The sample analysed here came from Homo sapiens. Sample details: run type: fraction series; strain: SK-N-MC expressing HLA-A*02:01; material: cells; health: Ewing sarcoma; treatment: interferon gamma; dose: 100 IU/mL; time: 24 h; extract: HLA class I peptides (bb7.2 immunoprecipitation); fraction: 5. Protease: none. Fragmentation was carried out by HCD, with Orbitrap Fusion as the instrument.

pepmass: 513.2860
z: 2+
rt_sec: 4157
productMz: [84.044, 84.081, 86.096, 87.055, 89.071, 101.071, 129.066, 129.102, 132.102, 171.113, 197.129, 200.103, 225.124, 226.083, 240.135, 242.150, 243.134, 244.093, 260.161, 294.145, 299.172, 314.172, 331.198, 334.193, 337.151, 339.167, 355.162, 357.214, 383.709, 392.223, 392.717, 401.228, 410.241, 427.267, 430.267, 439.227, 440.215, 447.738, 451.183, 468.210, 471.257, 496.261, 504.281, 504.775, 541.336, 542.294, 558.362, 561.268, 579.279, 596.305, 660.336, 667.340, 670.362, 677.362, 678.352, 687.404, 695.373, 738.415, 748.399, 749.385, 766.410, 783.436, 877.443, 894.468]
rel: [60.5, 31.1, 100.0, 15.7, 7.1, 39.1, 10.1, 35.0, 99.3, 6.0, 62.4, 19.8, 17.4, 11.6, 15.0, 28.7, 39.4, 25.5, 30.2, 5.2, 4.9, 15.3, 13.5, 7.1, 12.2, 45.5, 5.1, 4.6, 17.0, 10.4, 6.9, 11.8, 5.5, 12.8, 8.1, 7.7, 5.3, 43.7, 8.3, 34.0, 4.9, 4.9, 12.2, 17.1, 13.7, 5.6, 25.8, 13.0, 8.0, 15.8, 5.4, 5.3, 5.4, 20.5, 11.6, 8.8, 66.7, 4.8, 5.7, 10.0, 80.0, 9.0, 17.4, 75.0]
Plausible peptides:
* [-17.0265]-QLNEKVAQL	0.99
Chemical formula: C45H76N12O15
Calculated mass: 1024.5553 Da
Cleavages seen: 7 of 8
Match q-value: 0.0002
From protein: Lanosterol 14-alpha demethylase (CYP51A1, Q16850)
Residues: 224-232
Species: Homo sapiens
Annotation: 84.04 [a1]; 84.08 [imm. K-NH3]; 86.10 [imm. L/I]; 87.06 [imm. N]; 101.07 [imm. Q]; 132.10 [y1]; 171.11 [int VA]; 197.13 [a2]; 200.10 [int AQ]; 225.12 [b2]; 226.08 [int NE-H2O]; 242.15 [y2-H2O]; 243.13 [y2-NH3]; 244.09 [int NE]; 260.16 [y2]; 299.17 [int VAQ]; 314.17 [y3-NH3]; 331.20 [y3]; 339.17 [b3]; 357.21 [int EKV]; 383.71 [b7 2+]; 392.22 [y7-H2O 2+]; 392.72 [y7-NH3 2+]; 401.23 [y7 2+]; 427.27 [int KVAQ]; 430.27 [y4]; 439.23 [b8-NH3 2+]; 440.22 [a4]; 447.74 [b8 2+]; 451.18 [b4-NH3]; 468.21 [b4]; 471.26 [int NEKV]; 504.28 [prec-H2O 2+]; 504.78 [prec-NH3 2+]; 541.34 [y5-NH3]; 558.36 [y5]; 579.28 [b5-NH3]; 596.31 [b5]; 677.36 [b6-H2O]; 678.35 [b6-NH3]; 687.40 [y6]; 695.37 [b6]; 738.42 [a7]; 748.40 [b7-H2O]; 749.39 [b7-NH3]; 766.41 [b7]; 783.44 [y7-H2O]; 877.44 [b8-NH3]; 894.47 [b8]